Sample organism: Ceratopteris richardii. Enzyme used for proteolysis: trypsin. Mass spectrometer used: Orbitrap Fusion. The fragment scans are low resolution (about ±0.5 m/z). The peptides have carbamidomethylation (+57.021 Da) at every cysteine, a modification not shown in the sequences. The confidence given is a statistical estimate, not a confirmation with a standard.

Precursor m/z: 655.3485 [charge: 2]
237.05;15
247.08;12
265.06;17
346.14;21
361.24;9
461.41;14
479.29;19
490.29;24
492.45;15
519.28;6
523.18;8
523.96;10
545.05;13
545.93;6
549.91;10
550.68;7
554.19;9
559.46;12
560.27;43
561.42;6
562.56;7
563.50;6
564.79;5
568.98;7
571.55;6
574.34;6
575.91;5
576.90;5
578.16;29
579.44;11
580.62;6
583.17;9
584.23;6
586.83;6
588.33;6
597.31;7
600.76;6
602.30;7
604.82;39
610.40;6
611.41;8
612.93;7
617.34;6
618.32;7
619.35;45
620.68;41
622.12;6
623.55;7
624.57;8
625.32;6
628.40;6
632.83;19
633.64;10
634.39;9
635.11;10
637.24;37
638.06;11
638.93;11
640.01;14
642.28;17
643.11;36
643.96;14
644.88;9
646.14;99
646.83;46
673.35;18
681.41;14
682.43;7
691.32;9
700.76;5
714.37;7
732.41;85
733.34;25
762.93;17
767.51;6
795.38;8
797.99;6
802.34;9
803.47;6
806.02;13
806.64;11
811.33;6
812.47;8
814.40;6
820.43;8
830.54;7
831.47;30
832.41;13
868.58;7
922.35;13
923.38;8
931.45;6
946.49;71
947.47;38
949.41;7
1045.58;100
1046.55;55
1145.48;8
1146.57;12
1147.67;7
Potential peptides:
1) YTVDVLEETLK | 99%
Modifications: none
Chemical formula: C59H96N12O21
Monoisotopic mass: 1308.6813 Da
Share of listed intensity explained: 54%
Bonds covered: 8 of 10
Protein's organism: Ceratopteris richardii
Stretches of unproven order: T9-K11
Annotated peaks: 237.05 is a2; 247.08 is b2-H2O; 265.06 is b2; 346.14 is b3-H2O; 361.24 is y3; 479.29 is b4; 490.29 is y4; 560.27 is b5-H2O; 561.42 is b5-H2O M+1; 578.16 is b5; 602.30 is y5-NH3; 619.35 is y5; 646.14 is precursor-H2O²⁺; 673.35 is b6-H2O; 691.32 is b6; 714.37 is y6-H2O; 732.41 is y6; 733.34 is y6 M+1; 802.34 is b7-H2O; 803.47 is b7-H2O M+1; 814.40 is y7-NH3; 820.43 is b7; 831.47 is y7; 832.41 is y7 M+1; 931.45 is b8-H2O; 946.49 is y8; 947.47 is y8 M+1; 949.41 is b8; 1045.58 is y9; 1046.55 is y9 M+1; 1145.48 is b10-H2O; 1146.57 is y10; 1147.67 is y10 M+1